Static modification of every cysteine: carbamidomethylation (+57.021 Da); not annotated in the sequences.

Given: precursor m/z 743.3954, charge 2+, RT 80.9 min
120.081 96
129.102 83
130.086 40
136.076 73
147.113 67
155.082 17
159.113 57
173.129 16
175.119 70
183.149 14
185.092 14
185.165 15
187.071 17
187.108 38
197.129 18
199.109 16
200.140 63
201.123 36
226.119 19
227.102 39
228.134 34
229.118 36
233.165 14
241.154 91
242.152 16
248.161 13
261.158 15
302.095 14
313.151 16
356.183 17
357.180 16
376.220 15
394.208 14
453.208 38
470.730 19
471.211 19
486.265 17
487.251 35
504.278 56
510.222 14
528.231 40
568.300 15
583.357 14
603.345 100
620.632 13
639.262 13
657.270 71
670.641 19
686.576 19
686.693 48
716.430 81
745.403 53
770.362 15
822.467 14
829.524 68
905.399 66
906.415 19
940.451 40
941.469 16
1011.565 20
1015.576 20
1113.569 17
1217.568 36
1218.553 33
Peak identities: 147.113 -> y1 +K | 248.161 -> y2 +T | 376.220 -> y3 +Q | 504.278 -> y4 +Q | 603.345 -> y5 +V | 716.430 -> y6 +L | 829.524 -> y7 +L | 1015.576 -> y9 +GE | 241.154 -> b2 +(+27.99)-VL | 356.183 -> b3 +D | 471.211 -> b4 +D | 528.231 -> b5 +G | 657.270 -> b6 +E | 770.362 -> b7 +L | 129.102 -> y1-H2O | 130.086 -> y1-NH3 | 486.265 -> y4-H2O | 487.251 -> y4-NH3 | 1113.569 -> y10-NH3 | 510.222 -> b5-H2O | 639.262 -> b6-H2O
Matches:
1) (+27.99)-VLDDGELLVQQTK (90%)
Modifications: formylation on the N-terminus; Formula: C64H108N16O24; Theoretical neutral mass: 1484.7722 Da; Mass error: +2.7 ppm; Explained intensity: 41%; Bonds covered: 11 of 12; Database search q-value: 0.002; Neutral mass: 1484.776 Da

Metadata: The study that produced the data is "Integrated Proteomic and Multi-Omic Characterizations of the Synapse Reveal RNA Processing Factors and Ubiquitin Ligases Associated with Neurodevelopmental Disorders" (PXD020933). Species in the dataset: Homo sapiens and Mus musculus. Recorded for this sample: strain: hiPSC-derived induced neurons; material: induced neurons; time: 3 weeks; extract: postsynaptic density fraction. Digestion protease: trypsin. Instrument used: Q Exactive. Fragmentation used: HCD.